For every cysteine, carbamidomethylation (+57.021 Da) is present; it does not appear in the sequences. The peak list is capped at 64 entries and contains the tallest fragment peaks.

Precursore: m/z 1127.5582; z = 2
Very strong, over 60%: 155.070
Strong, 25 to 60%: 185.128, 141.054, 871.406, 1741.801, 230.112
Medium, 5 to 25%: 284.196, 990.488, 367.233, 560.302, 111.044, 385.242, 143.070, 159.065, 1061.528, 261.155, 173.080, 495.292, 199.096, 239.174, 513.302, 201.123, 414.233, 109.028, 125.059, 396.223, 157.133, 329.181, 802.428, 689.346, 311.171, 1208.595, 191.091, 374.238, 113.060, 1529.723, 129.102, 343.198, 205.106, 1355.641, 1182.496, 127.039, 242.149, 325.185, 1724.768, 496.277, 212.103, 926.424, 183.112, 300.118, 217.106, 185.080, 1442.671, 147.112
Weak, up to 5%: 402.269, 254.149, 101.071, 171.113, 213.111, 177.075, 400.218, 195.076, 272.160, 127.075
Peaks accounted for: y1 (147.112) | y2 (261.155) | y3 (374.238) | y5 (560.302) | y6 (689.346) | y7 (802.428) | y9 (990.488) | y10 (1061.528) | y11 (1208.595) | y14 (1529.723) | y16 (1741.801) | y16^2 (871.406) | b2 (185.128) | b3 (284.196) | b4 (385.242) | b5 (513.302) | y1-H2O (129.102) | y16-NH3 (1724.768) | y17-H2O^2 (926.424) | b4-H2O (367.233) | b5-H2O (495.292) | b5-NH3 (496.277) | a2 (157.133) | int(AV) (171.113) | int(VT-H2O) (183.112) | int(VT) (201.123) | int(TQ-H2O) (212.103) | int(TQ) (230.112) | int(AVT-H2O) (254.149) | int(AVT) (272.160) | int(PN[Deamidated]S) (300.118) | int(VTQ-H2O) (311.171) | int(VTQ) (329.181) | int(AVTQ) (400.218) | immonium Q (101.071)
Proposed sequence: LAVTQPN[Deamidated]SSFFAGMLEGELNK
Match confidence: 99%
Other contenders: n/a
Mods: deamidation on N7
Calculated monoisotopic mass: 2253.0987 Da
Mass error: +1.4 ppm
Observed mass: 2253.102 Da

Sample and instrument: This one is from Homo sapiens. The digest was prepared with trypsin. Spectra were acquired by HCD fragmentation.